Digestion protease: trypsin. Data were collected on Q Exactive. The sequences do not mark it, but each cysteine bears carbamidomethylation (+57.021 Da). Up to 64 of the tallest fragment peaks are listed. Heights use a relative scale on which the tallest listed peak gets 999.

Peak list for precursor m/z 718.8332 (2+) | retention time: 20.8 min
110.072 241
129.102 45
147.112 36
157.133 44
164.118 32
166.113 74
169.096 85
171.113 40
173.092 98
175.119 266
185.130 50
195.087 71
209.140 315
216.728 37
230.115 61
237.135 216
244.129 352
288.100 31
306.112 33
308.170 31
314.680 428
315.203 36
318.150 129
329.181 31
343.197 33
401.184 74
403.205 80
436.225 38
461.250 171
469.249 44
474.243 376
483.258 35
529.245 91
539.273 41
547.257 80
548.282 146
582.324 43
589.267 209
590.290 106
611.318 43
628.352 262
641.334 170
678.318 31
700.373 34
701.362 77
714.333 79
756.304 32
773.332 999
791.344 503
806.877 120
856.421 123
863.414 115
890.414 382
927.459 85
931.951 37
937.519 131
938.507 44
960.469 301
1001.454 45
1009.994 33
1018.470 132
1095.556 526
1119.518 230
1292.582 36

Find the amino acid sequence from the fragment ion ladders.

Precursor at m/z 718.8332 and 2+, hence neutral mass 1435.652 Da.

Reading from the C-terminal end, the y series starts at water plus a proton (19.018):
y1 175.119: +156.101 = R
y3 403.205: +228.086 = a gap (could be M + P, or N + N, in either order)
y4 474.243: +71.038 = A
y5 589.267: +115.024 = D
y? 791.344: +202.077 = a gap (could be A + M, or D + S, or T + T, in either order)
y? 890.414: +99.070 = V
y? 1018.470: +128.056 = Q
y? 1119.518: +101.048 = T
Going from the last y ion to the whole peptide (MH+): 317.14 = a stretch that the mass alone does not identify

Starting from a proton (1.007), the b series reads from the N-terminus:
b2 171.113: +170.106 = a gap (could be A + V, or G + L/I, in either order)
b3 318.150: +147.037 = M(+15.99)
b5 547.257: +229.107 = a gap (could be Q + T, in either order)

Result: <170.106>M[Oxidation]TQV<202.077>DA<228.086>R, incomplete where a mass is shown.

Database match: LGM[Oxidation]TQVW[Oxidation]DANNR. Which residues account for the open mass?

- LG: calculated 170.106, observed 170.106
- W[Oxidation]: calculated 202.074, observed 202.077
- NN: calculated 228.086, observed 228.086
Calculated mass 1435.651 Da; observed 1435.652 Da.

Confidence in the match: 90%
Interpreted peaks: 175.12 -> y1; 403.21 -> y3; 474.24 -> y4; 589.27 -> y5; 791.34 -> y6; 890.41 -> y7; 1018.47 -> y8; 1119.52 -> y9; 171.11 -> b2; 318.15 -> b3; 547.26 -> b5; 773.33 -> y6-H2O; 401.18 -> b4-H2O; 483.26 -> b5-CH4SO; 529.25 -> b5-H2O; 582.32 -> b6-CH4SO; 230.12 -> int(TQ); 288.10 -> int(GM[Oxidation]T-H2O); 306.11 -> int(GM[Oxidation]T); 329.18 -> int(TQV)